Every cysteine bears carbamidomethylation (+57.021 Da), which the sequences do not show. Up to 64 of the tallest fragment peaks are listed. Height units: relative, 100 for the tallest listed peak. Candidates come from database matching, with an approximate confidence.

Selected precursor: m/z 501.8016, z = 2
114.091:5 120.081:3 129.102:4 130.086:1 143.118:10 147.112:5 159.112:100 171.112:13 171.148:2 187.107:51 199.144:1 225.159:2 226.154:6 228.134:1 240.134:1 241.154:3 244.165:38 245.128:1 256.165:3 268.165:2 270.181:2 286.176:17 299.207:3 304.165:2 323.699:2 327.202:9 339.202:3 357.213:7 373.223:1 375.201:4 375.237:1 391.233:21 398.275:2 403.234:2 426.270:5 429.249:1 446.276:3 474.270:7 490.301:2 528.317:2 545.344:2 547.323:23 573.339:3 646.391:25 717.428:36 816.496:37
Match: SVVAVGVFPK, 99%
Chemical formula: C48H79N11O12
Calculated mass: 1001.5910 Da
Error: -2.3 ppm
Matched intensity: 91%
Bond coverage: 8 of 9
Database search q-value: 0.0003
Residues the ladder does not order: S1-V2
Peaks accounted for:
F immonium: 120.081
y1-H2O+: 129.102
y1-NH3+: 130.086
int(VA-CO): 143.118
y1+: 147.112
a2+: 159.112
int(VA): 171.112
int(VV-CO): 171.148
b2+: 187.107
int(VV): 199.144
y2-H2O+: 226.154
int(AVG): 228.134
y2+: 244.165
int(FP): 245.128
int(VGV): 256.165
b3-H2O+: 268.165
int(VVA): 270.181
b3+: 286.176
int(GVF): 304.165
y6++: 323.699
int(VAVG): 327.202
b4-H2O+: 339.202
b4+: 357.213
y3-H2O+: 373.223
y3+: 391.233
int(VGVF): 403.234
y4+: 490.301
y5+: 547.323
y6+: 646.391
y7+: 717.428
y8+: 816.496

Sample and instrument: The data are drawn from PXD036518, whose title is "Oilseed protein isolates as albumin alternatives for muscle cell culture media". Sample details: organism: Brassica napus; material: rapeseed protein isolate; extract: alkaline extraction, acid precipitation, soluble at pH 7.2, ultrafiltration 3 kDa. The peptides come from proteins digested with trypsin. MS2 spectra: HCD, acquired on Orbitrap Exploris 480.